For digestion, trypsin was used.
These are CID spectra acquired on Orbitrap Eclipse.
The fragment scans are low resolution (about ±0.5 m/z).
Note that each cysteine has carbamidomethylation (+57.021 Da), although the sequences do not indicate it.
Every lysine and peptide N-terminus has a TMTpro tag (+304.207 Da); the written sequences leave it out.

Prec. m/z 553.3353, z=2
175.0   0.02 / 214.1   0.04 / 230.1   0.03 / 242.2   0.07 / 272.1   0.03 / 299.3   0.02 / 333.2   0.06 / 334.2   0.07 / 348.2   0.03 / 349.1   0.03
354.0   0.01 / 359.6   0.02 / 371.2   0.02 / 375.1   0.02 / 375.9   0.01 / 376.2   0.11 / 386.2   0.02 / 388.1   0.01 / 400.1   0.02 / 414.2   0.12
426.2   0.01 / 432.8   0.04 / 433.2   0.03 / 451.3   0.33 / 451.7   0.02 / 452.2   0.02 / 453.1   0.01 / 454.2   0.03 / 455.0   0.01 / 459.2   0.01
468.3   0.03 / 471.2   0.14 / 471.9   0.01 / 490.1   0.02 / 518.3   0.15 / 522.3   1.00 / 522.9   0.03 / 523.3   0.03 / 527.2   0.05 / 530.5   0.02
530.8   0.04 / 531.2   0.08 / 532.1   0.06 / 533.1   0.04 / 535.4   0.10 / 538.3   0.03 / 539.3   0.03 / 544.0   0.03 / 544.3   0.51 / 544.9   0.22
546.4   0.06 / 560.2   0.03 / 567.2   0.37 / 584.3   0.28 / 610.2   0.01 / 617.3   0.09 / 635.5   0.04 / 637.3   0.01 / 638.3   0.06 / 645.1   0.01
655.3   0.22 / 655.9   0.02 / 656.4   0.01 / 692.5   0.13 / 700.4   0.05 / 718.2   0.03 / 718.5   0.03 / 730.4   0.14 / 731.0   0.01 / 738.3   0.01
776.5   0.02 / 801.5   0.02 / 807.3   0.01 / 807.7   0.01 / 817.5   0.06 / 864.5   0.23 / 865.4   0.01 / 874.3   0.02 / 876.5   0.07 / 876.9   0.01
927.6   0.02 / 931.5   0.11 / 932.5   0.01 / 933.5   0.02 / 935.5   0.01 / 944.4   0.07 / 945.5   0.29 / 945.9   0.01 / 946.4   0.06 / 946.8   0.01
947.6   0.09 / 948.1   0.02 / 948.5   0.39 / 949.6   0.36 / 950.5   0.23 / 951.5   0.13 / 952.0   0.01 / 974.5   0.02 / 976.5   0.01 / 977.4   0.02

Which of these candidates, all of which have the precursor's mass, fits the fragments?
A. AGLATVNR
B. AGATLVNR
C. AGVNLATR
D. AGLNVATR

A.

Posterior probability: 0.99
Annotation:
mz,ion
175.0,y1+
560.2,y5+
730.4,y7+
376.2,b1+
433.2,b2+
546.4,b3+
617.3,b4+
718.5,b5+
817.5,b6+
931.5,b7+
471.2,y4-H2O+
655.3,y6-H2O+
700.4,b5-H2O+
348.2,a1+
518.3,a3+
544.3,p-H2O++
932.5,b7+ 13C